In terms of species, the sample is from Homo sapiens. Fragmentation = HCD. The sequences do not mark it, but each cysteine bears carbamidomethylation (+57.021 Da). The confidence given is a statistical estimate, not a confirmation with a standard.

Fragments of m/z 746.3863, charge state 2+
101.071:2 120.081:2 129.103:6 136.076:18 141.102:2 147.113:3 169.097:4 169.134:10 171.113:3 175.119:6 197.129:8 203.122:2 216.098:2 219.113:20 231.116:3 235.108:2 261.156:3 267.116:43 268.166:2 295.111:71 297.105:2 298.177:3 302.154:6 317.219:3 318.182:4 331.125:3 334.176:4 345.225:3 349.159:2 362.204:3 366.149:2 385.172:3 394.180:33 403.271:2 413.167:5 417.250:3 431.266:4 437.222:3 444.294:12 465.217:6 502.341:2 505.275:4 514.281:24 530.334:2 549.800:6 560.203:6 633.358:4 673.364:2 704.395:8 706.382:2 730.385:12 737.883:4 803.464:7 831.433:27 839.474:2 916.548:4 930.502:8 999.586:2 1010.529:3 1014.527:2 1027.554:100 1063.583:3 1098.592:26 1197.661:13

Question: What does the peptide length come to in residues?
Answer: 14 residues long.

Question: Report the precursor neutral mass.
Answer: Multiplying (m/z − 1.00728) by 2 gives a neutral mass of 1490.758 Da.

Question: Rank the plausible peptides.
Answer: YMVAPVTGNDVGIR
P(correct): 99%

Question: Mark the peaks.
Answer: 1027.554 (y10), 295.111 (b2), 267.116 (a2), 394.180 (b3), 831.433 (y8), 1098.592 (y11), 514.281 (y10^2+), 136.076 (immonium Y), 1197.661 (y12), 444.294 (y4), 730.385 (y7), 169.134 (internal PV-28), 930.502 (y9), 197.129 (internal PV), 302.154 (internal MVA), 549.800 (y11^2+), 175.119 (y1), 465.217 (b4), 169.097 (internal AP), 505.275 (y10-18^2+), 231.116 (internal MV), 345.225 (y3), 437.222 (a4), 171.113 (internal VA), 298.177 (internal PVT), 1010.529 (y10-17), 268.166 (internal VAP), 673.364 (y6), 141.102 (internal AP-28), 203.122 (internal MV-28)
Probable second peptide in the scan: QSDVM(+15.99)IVAGTLTNK (2+), giving 147.113 (y1), 216.098 (b2), 261.156 (y2), 331.125 (b3), 362.204 (y3), 633.358 (y6), 704.395 (y7), 803.464 (y8), 916.548 (y9), 1063.583 (y10)